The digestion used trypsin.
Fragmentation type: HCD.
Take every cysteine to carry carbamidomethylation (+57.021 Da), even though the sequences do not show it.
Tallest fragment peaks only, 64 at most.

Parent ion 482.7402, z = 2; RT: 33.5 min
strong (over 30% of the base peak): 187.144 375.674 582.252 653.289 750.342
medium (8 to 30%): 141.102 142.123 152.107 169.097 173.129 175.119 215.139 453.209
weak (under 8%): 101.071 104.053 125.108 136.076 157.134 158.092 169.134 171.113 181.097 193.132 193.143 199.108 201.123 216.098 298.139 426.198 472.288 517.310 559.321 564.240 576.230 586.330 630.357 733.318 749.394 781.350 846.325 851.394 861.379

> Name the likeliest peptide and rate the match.
LTPAQ[Deamidated]YDR
Match confidence: 99%

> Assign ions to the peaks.
136.076: Y immonium, 141.102: internal-PA-CO, 158.092: y1-NH3, 169.097: internal-PA, 171.113: internal-TP-CO, 175.119: y1, 181.097: internal-TP-H2O, 187.144: a2, 199.108: internal-TP, 215.139: b2, 298.139: internal-PAQ[Deamidated], 375.674: y6^2, 426.198: y7^2, 453.209: y3, 564.240: y4-H2O, 576.230: internal-PAQ[Deamidated]YD, 582.252: y4, 653.289: y5, 733.318: y6-NH3, 750.342: y6, 851.394: y7

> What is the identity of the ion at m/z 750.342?
The m/z 750.342 peak is y6, meaning the last 6 residues (PAQYDR), charge 1+.

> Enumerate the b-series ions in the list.
b2.